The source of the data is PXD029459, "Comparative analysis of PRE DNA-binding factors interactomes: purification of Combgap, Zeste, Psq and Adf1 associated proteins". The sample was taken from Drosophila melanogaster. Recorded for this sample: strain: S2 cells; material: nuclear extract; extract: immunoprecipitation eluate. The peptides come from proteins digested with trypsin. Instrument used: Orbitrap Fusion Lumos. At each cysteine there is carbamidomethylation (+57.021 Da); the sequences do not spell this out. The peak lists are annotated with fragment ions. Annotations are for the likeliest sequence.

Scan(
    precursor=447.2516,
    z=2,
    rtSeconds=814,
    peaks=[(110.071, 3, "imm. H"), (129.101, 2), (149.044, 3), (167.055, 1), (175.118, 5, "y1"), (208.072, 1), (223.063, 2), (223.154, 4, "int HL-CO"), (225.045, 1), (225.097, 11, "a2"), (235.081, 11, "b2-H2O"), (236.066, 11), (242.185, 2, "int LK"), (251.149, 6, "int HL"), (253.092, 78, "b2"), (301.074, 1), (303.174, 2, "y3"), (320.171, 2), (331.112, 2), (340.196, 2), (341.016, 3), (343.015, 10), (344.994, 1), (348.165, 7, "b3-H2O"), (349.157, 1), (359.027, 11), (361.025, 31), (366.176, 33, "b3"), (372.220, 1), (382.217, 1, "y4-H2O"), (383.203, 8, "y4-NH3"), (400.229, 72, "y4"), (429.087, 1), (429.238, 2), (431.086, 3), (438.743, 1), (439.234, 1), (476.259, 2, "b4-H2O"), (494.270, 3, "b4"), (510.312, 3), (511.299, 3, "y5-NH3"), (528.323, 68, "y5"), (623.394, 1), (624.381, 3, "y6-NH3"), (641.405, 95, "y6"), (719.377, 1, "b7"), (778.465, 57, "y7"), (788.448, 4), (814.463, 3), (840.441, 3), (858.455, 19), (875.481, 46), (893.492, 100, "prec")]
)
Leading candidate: DHLKPGAR
Probability correct: 0.99
Elemental formula: C38H64N14O11
Calculated mass: 892.4879 Da
Error: +0.8 ppm
Matched intensity: 77%
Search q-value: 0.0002
Protein match: Protein-L-isoaspartate(D-aspartate) O-methyltransferase (Pcmt, Q27869)
Position in protein: 74-81
Protein's organism: Drosophila melanogaster
Measured neutral mass: 892.489 Da
Residues whose order the peaks leave open: G6-A7